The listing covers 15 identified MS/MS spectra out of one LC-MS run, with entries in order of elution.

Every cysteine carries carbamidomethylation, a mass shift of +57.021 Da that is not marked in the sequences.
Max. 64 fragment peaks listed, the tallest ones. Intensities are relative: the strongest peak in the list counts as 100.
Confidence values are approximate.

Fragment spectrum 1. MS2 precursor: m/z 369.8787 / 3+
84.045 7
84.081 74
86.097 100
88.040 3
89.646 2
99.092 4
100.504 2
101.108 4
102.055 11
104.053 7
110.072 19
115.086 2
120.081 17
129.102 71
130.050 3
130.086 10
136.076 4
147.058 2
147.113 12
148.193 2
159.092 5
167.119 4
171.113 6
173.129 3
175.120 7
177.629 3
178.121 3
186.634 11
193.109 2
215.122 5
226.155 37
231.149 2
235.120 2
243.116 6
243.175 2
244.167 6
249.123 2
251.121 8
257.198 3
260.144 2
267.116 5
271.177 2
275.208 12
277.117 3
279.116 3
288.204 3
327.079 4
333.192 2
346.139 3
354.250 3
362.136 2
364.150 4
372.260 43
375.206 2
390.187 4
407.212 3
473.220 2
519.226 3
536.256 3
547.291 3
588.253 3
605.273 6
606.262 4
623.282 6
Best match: KMFESIPKK
How sure: 99%
PTMs: none; Precursor error: -1.4 ppm; Bond coverage: 7 of 8; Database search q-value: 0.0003
Matched peaks: 147.113 y1, 275.208 y2, 372.260 y3, 186.634 y3^2, 243.175 y4^2, 260.144 b2, 407.212 b3, 536.256 b4, 623.282 b5, 129.102 y1-H2O, 130.086 y1-NH3, 257.198 y2-H2O, 354.250 y3-H2O, 178.121 y3-NH3^2, 243.116 b2-NH3, 390.187 b3-NH3, 519.226 b4-NH3, 605.273 b5-H2O, 606.262 b5-NH3, 101.108 a1, 226.155 int. PK, 249.123 int. FE-CO, 251.121 int. MF-CO, 277.117 int. FE, 279.116 int. MF, 346.139 int. FES-H2O, 364.150 int. FES, 84.045 imm. E-H2O, 84.081 imm. K-NH3, 86.097 imm. L/I, 102.055 imm. E, 104.053 imm. M, 120.081 imm. F

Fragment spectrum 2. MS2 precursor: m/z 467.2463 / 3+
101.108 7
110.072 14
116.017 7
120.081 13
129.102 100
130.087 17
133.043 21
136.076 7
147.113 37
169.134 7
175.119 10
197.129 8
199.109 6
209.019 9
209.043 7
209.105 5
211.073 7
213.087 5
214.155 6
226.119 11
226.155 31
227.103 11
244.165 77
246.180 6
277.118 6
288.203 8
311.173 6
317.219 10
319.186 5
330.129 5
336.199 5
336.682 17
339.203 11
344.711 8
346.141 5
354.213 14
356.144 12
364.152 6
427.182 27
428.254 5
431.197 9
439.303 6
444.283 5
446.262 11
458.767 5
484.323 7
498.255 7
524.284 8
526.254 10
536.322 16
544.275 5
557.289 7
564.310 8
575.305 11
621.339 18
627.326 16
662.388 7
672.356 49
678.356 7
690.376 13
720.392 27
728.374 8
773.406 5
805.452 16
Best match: KPQICTPEEAVK
How sure: 99%
PTMs: only the fixed ones; Precursor error: -0.4 ppm; Bond coverage: 9 of 11; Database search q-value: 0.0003; Source protein: Uncharacterized protein (M513_01126, A0A085MKZ7)
Matched peaks: 147.113 y1, 246.180 y2, 317.219 y3, 446.262 y4, 575.305 y5, 672.356 y6, 336.682 y6^2, 773.406 y7, 226.155 b2, 354.213 b3, 627.326 b5, 728.374 b6, 129.102 y1-H2O, 130.087 y1-NH3, 428.254 y4-H2O, 557.289 y5-H2O, 336.199 b3-H2O, 101.108 a1, 330.129 int. EEA, 339.203 int. PQI, 356.144 int. PEE, 427.182 int. PEEA, 526.254 int. PEEAV, 133.043 imm. C(cam)

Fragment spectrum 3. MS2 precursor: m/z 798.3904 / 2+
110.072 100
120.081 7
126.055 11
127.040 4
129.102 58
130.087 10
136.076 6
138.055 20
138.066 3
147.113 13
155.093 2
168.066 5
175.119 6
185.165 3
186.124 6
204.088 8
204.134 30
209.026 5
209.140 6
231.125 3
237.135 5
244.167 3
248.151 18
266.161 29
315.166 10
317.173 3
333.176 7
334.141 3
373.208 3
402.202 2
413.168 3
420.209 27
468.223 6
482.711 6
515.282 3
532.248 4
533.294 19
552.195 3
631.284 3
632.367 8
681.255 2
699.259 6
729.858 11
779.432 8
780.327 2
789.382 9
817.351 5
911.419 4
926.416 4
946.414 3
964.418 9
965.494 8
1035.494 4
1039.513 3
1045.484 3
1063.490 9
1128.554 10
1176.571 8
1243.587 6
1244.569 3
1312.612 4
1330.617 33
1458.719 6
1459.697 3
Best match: HKSDYGEFVLSEGK
How sure: 99%
PTMs: none; Precursor error: +2.2 ppm; Bond coverage: 12 of 13; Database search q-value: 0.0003; Source protein: Calreticulin (M513_10576, A0A085LUB9)
Matched peaks: 147.113 y1, 204.134 y2, 333.176 y3, 420.209 y4, 533.294 y5, 632.367 y6, 779.432 y7, 965.494 y9, 1128.554 y10, 1243.587 y11, 1330.617 y12, 1458.719 y13, 729.858 y13^2, 266.161 b2, 468.223 b4, 631.284 b5, 817.351 b7, 964.418 b8, 482.711 b8^2, 1063.490 b9, 532.248 b9^2, 1176.571 b10, 129.102 y1-H2O, 130.087 y1-NH3, 186.124 y2-H2O, 315.166 y3-H2O, 402.202 y4-H2O, 515.282 y5-H2O, 1312.612 y12-H2O, 248.151 b2-H2O, 946.414 b8-H2O, 1045.484 b9-H2O, 1035.494 a9, 789.382 parent-H2O^2, 334.141 int. GEF, 110.072 imm. H, 120.081 imm. F, 136.076 imm. Y

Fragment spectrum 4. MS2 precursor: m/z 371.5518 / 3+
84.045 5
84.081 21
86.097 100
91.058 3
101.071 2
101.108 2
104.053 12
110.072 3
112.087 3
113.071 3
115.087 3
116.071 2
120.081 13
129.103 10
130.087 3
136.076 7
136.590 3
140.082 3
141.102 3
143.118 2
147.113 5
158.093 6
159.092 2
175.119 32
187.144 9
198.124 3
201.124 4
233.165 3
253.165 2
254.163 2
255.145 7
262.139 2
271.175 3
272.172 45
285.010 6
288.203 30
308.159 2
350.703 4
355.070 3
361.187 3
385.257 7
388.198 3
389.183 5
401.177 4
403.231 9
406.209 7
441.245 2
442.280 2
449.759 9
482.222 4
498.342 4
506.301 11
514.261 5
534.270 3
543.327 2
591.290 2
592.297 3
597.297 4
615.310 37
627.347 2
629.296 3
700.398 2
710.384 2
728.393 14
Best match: TLREDLIPR
How sure: 99%
PTMs: none; Precursor error: -1.2 ppm; Bond coverage: 6 of 8; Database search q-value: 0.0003
Matched peaks: 175.119 y1, 272.172 y2, 136.590 y2^2, 385.257 y3, 498.342 y4, 449.759 y7^2, 506.301 y8^2, 615.310 b5, 308.159 b5^2, 728.393 b6, 158.093 y1-NH3, 254.163 y2-H2O, 255.145 y2-NH3, 441.245 y7-NH3^2, 597.297 b5-H2O, 710.384 b6-H2O, 187.144 a2, 700.398 a6, 401.177 int. RED, 514.261 int. LRED, 84.045 imm. E-H2O, 86.097 imm. L/I, 112.087 imm. R-NH3
Probable second peptide in the scan: KYNLGMDLR/3 at m/z 370.53, with 288.203 y2, 403.231 y3, 406.209 b3, 534.270 y4, 591.290 y5

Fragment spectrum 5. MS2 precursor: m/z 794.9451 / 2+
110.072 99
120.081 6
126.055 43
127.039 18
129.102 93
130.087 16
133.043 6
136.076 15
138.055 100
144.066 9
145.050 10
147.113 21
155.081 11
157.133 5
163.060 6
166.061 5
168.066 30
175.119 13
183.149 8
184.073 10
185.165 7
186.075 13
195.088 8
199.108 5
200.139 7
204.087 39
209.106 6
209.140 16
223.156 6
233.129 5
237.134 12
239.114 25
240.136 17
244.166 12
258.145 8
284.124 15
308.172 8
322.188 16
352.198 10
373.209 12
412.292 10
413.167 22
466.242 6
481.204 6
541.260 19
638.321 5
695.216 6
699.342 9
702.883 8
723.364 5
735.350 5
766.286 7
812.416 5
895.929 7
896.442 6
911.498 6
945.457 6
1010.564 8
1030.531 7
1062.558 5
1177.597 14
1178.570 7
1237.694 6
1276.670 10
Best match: LAKVDATVETTLAEK
How sure: 90%
PTMs: none; Precursor error: +2.3 ppm; Bond coverage: 4 of 14; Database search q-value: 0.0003; Source protein: Protein disulfide-isomerase (M513_06612, A0A085N2H7)
Matched peaks: 147.113 y1, 1177.597 y11, 1276.670 y12, 702.883 y13^2, 412.292 b4, 129.102 y1-H2O, 130.087 y1-NH3, 258.145 y2-H2O, 157.133 a2

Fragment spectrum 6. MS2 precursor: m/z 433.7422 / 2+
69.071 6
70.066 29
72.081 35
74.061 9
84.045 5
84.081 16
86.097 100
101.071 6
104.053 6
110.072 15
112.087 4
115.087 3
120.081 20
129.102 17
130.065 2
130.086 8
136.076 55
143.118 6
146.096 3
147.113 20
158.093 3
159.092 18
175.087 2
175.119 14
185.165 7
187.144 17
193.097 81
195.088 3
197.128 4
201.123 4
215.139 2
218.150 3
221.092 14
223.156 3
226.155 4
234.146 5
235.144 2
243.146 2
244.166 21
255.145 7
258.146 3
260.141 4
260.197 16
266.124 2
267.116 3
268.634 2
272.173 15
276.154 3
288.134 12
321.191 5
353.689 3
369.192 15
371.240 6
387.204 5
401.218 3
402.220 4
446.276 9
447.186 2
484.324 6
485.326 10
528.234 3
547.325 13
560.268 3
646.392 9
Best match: GYVTWLK
How sure: 95%
PTMs: none; Precursor error: +0.1 ppm; Bond coverage: 5 of 6; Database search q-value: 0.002
Matched peaks: 147.113 y1, 260.197 y2, 446.276 y3, 547.325 y4, 646.392 y5, 221.092 b2, 129.102 y1-H2O, 130.086 y1-NH3, 193.097 a2, 201.123 int. VT, 260.141 int. TW-CO, 288.134 int. TW, 369.192 int. VTW-H2O, 387.204 int. VTW, 401.218 int. TWL, 72.081 imm. V, 74.061 imm. T, 84.081 imm. K-NH3, 86.097 imm. L/I, 136.076 imm. Y, 159.092 imm. W

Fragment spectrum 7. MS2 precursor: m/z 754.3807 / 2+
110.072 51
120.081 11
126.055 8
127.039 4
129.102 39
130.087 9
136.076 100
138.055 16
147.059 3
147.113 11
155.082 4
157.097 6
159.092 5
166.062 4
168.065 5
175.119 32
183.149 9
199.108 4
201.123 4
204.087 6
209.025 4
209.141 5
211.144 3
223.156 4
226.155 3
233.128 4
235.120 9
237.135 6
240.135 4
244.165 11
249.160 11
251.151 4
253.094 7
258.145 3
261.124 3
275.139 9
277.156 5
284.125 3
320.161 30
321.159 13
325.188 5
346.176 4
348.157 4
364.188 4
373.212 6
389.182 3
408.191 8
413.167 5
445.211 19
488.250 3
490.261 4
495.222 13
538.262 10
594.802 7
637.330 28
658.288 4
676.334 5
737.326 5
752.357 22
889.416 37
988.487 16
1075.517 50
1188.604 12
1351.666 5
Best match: GVYISVHDFTVDR
How sure: 99%
PTMs: none; Precursor error: +0.1 ppm; Bond coverage: 9 of 12; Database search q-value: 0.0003
Matched peaks: 175.119 y1, 490.261 y4, 637.330 y5, 752.357 y6, 889.416 y7, 445.211 y7^2, 988.487 y8, 1075.517 y9, 538.262 y9^2, 1188.604 y10, 594.802 y10^2, 1351.666 y11, 676.334 y11^2, 157.097 b2, 320.161 b3, 129.102 a2, 201.123 int. IS, 209.141 int. VH-CO, 237.135 int. VH, 249.160 int. YI-CO, 253.094 int. HD, 277.156 int. YI, 346.176 int. YIS-H2O, 364.188 int. YIS, 110.072 imm. H, 120.081 imm. F, 136.076 imm. Y

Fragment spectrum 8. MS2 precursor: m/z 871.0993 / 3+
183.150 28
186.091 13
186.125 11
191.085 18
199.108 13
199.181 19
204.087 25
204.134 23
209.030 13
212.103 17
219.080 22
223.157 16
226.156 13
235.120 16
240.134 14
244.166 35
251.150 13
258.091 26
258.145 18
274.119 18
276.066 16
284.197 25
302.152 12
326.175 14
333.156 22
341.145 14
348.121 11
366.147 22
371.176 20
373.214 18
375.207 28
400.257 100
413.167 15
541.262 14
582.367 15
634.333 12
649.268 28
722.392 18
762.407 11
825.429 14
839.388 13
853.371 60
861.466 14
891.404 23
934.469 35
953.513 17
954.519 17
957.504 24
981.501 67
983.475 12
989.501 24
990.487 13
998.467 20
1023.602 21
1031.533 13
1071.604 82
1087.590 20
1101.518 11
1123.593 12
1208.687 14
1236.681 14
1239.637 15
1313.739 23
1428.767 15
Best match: M[+15.9949]AFGQVPCLYDGGKPIVQSGAIMR
How sure: 90%
PTMs: oxidation on M1; Precursor error: +0.2 ppm; Bond coverage: 9 of 23; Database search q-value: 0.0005; Source protein: Glutathione S-transferase (M513_02936, A0A085MG12)
Matched peaks: 634.333 y6, 762.407 y7, 861.466 y8, 1071.604 y10, 1313.739 y13, 1428.767 y14, 981.501 y18^2, 1123.593 y21^2, 219.080 b2, 366.147 b3, 989.501 b18^2, 302.152 b3-CH4SO, 191.085 a2, 333.156 int. FGQ, 371.176 int. PCL, 649.268 int. PCLYD

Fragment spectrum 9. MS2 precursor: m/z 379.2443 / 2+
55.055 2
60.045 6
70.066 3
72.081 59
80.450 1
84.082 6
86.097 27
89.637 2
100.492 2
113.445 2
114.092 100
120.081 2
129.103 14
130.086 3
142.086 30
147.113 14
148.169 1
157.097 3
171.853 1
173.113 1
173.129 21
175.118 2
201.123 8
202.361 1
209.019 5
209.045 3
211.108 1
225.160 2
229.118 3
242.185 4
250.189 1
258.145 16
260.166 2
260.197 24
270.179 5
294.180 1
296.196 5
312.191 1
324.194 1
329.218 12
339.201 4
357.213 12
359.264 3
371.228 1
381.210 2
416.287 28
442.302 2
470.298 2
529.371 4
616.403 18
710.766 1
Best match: [+42.0106]-VSIGVLK
How sure: 99%
PTMs: acetylation on the N-terminus; Precursor error: -0.7 ppm; Bond coverage: 6 of 6; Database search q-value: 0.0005; Source protein: Globin domain-containing protein (M513_08748, A0A085N7E6)
Matched peaks: 147.113 y1, 260.197 y2, 359.264 y3, 416.287 y4, 529.371 y5, 616.403 y6, 142.086 b1, 229.118 b2, 129.103 y1-H2O, 130.086 y1-NH3, 242.185 y2-H2O, 211.108 b2-H2O, 324.194 b3-H2O, 381.210 b4-H2O, 114.092 a1, 201.123 a2, 157.097 int. GV, 258.145 int. SIG, 270.179 int. IGV, 357.213 int. SIGV, 60.045 imm. S, 72.081 imm. V, 84.082 imm. K-NH3, 86.097 imm. L/I

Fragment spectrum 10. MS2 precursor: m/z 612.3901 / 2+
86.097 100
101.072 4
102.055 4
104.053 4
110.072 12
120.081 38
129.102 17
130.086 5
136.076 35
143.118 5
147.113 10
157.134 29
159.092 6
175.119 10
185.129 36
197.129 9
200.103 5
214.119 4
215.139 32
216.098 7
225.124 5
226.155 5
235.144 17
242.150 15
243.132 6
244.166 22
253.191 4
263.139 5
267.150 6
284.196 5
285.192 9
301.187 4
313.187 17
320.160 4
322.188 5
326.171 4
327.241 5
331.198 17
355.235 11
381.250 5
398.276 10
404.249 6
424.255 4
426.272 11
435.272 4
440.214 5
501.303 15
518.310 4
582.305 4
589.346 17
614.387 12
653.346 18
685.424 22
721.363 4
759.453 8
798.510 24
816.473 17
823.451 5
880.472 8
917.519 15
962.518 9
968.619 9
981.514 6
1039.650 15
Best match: LAAGLLAIGLSPK
How sure: 99%
PTMs: none; Precursor error: +0.6 ppm; Bond coverage: 10 of 12; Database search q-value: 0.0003
Matched peaks: 147.113 y1, 244.166 y2, 331.198 y3, 501.303 y5, 614.387 y6, 685.424 y7, 798.510 y8, 968.619 y10, 1039.650 y11, 185.129 b2, 313.187 b4, 426.272 b5, 129.102 y1-H2O, 130.086 y1-NH3, 226.155 y2-H2O, 157.134 a2, 285.192 a4, 398.276 a5, 200.103 int. AAG, 242.150 int. AGL, 284.196 int. GLL, 355.235 int. AGLL, 86.097 imm. L/I

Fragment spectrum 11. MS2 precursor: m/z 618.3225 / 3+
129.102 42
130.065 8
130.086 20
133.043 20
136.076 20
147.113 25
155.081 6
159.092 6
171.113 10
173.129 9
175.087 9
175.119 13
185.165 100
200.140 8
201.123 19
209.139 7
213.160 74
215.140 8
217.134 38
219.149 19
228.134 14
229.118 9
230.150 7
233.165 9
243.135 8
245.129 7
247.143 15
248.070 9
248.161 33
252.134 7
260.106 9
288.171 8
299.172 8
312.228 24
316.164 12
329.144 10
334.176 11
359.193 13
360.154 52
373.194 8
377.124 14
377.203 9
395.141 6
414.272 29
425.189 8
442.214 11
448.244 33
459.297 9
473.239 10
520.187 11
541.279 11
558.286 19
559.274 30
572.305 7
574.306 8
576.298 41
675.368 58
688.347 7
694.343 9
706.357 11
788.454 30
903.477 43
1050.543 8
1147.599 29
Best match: IVVFSCPFDIVQAETK
How sure: 99%
PTMs: only the fixed ones; Precursor error: +0.9 ppm; Bond coverage: 13 of 15; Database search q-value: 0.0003
Matched peaks: 147.113 y1, 248.161 y2, 377.203 y3, 448.244 y4, 576.298 y5, 675.368 y6, 788.454 y7, 903.477 y8, 1050.543 y9, 1147.599 y10, 574.306 y10^2, 213.160 b2, 312.228 b3, 459.297 b4, 706.357 b6, 129.102 y1-H2O, 130.086 y1-NH3, 230.150 y2-H2O, 359.193 y3-H2O, 558.286 y5-H2O, 559.274 y5-NH3, 688.347 b6-H2O, 185.165 a2, 200.140 int. VQ-CO, 201.123 int. DI-CO, 217.134 int. PF-CO, 219.149 int. VF-CO, 228.134 int. VQ, 229.118 int. DI, 245.129 int. PF, 247.143 int. VF, 248.070 int. SC, 299.172 int. VQA, 316.164 int. VFS-H2O, 329.144 int. QAE, 334.176 int. VFS, 360.154 int. PFD, 395.141 int. FSC, 473.239 int. PFDI, 520.187 int. CPFD, 572.305 int. PFDIV, 133.043 imm. C(cam)

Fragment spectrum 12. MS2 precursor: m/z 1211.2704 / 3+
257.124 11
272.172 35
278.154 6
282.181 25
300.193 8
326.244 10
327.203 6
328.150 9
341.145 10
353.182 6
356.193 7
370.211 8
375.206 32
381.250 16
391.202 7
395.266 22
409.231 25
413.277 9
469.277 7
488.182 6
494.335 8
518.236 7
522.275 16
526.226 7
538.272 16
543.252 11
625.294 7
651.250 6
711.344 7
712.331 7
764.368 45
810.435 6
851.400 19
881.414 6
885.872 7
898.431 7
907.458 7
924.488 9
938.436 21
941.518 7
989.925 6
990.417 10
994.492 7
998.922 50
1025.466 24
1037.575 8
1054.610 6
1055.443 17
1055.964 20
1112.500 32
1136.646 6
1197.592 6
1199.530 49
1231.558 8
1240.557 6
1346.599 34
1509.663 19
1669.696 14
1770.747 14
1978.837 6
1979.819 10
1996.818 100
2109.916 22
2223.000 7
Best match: LVLSVSNNNLVQQILPETCYFSSSSSPEEHPR
How sure: 90%
PTMs: only the fixed ones; Precursor error: +7.4 ppm; Bond coverage: 19 of 31; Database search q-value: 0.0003
Matched peaks: 272.172 y2, 409.231 y3, 538.272 y4, 764.368 y6, 851.400 y7, 938.436 y8, 1025.466 y9, 1112.500 y10, 1199.530 y11, 1346.599 y12, 1509.663 y13, 1669.696 y14, 1770.747 y15, 885.872 y15^2, 1996.818 y17, 998.922 y17^2, 2109.916 y18, 2223.000 y19, 326.244 b3, 413.277 b4, 941.518 b9, 1978.837 y17-H2O, 1979.819 y17-NH3, 989.925 y17-H2O^2, 990.417 y17-NH3^2, 1231.558 y21-NH3^2, 395.266 b4-H2O, 494.335 b5-H2O, 810.435 b8-NH3, 924.488 b9-NH3, 1037.575 b10-NH3, 1136.646 b11-NH3, 257.124 int. QQ, 282.181 int. VLS-H2O, 300.193 int. VLS, 327.203 int. NLV, 328.150 int. PET, 356.193 int. VQQ, 370.211 int. QQI, 469.277 int. LVQQ, 488.182 int. PETC, 651.250 int. PETCY

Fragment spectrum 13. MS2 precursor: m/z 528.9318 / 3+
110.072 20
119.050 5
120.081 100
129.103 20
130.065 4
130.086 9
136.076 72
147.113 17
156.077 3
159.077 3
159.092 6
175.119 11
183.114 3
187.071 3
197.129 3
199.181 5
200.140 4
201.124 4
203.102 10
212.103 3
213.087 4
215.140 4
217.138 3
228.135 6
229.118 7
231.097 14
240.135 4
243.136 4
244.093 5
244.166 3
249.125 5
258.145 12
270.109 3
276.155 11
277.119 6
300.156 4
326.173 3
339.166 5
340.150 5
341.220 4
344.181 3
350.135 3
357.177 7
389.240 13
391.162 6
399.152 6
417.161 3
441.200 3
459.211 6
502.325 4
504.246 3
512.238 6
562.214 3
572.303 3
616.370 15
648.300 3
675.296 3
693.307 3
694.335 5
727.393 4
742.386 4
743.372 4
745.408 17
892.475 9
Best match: TELDAYFENLLEK
How sure: 99%
PTMs: none; Precursor error: +1.1 ppm; Bond coverage: 10 of 12; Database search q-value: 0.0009
Matched peaks: 147.113 y1, 276.155 y2, 389.240 y3, 502.325 y4, 616.370 y5, 745.408 y6, 892.475 y7, 231.097 b2, 344.181 b3, 459.211 b4, 693.307 b6, 129.103 y1-H2O, 130.086 y1-NH3, 258.145 y2-H2O, 727.393 y6-H2O, 213.087 b2-H2O, 326.173 b3-H2O, 441.200 b4-H2O, 512.238 b5-H2O, 675.296 b6-H2O, 203.102 a2, 159.077 int. DA-CO, 187.071 int. DA, 200.140 int. NL-CO, 201.124 int. LD-CO, 215.140 int. EL-CO, 228.135 int. NL, 229.118 int. LD, 243.136 int. EL, 244.093 int. EN, 249.125 int. FE-CO, 277.119 int. FE, 300.156 int. LDA, 339.166 int. ENL-H2O, 341.220 int. NLL, 350.135 int. DAY, 357.177 int. ENL, 391.162 int. FEN, 504.246 int. FENL, 120.081 imm. F, 136.076 imm. Y

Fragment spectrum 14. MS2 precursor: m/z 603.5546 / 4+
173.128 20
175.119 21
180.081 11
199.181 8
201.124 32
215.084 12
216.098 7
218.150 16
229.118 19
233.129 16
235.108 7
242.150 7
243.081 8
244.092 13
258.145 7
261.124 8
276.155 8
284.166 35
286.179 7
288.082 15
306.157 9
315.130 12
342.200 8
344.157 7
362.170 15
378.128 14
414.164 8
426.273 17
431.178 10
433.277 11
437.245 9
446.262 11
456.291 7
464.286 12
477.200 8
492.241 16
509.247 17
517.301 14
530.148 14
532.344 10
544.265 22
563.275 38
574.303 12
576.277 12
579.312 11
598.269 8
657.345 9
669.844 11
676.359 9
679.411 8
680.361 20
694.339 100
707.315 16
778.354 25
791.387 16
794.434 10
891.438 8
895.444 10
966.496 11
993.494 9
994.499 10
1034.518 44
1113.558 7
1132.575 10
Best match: LSDIDIVEVNEAFASQYAAVEK
How sure: 90%
PTMs: none; Precursor error: -0.5 ppm; Bond coverage: 10 of 21; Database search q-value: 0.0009; Source protein: Acetyl-CoA C-acetyltransferase (M513_10372, A0A085NEL3)
Matched peaks: 276.155 y2, 446.262 y4, 517.301 y5, 680.361 y6, 895.444 y8, 966.496 y9, 1113.558 y10, 201.124 b2, 544.265 b5, 657.345 b6, 258.145 y2-H2O, 791.387 y7-NH3, 173.128 a2, 242.150 int. AAV, 315.130 int. NEA, 342.200 int. IDI, 431.178 int. SDID

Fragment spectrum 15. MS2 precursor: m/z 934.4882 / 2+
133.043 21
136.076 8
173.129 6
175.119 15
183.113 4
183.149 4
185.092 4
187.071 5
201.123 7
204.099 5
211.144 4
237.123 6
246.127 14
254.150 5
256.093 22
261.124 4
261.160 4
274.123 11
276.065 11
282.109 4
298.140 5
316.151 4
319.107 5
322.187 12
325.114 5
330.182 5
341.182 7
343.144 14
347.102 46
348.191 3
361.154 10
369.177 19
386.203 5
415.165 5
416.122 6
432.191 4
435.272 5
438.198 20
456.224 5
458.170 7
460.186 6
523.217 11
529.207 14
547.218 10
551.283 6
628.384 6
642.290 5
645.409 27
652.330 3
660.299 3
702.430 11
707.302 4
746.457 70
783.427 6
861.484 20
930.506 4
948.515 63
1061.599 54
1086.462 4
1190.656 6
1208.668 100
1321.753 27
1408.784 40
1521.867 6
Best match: ADCLSIFLSDTPLLFR
How sure: 99%
PTMs: only the fixed ones; Precursor error: +3.7 ppm; Bond coverage: 13 of 15; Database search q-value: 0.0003; Source protein: Uncharacterized protein (M513_01126, A0A085MKZ7)
Matched peaks: 175.119 y1, 322.187 y2, 435.272 y3, 645.409 y5, 746.457 y6, 861.484 y7, 948.515 y8, 1061.599 y9, 1208.668 y10, 1321.753 y11, 1408.784 y12, 1521.867 y13, 187.071 b2, 347.102 b3, 460.186 b4, 547.218 b5, 660.299 b6, 628.384 y5-NH3, 930.506 y8-H2O, 1190.656 y10-H2O, 529.207 b5-H2O, 642.290 b6-H2O, 319.107 a3, 432.191 a4, 173.129 int. LS-CO, 183.113 int. LS-H2O, 183.149 int. PL-CO, 201.123 int. LS, 211.144 int. PL, 246.127 int. CL-CO, 261.160 int. IF, 274.123 int. CL, 276.065 int. DC, 298.140 int. LSD-H2O, 316.151 int. LSD, 330.182 int. SIF-H2O, 343.144 int. CLS-H2O, 348.191 int. SIF, 361.154 int. CLS, 133.043 imm. C(cam)

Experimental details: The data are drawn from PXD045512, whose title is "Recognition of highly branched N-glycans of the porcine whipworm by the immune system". The sample analysed here came from Trichuris suis. Digest: trypsin. Spectra were acquired on Q Exactive.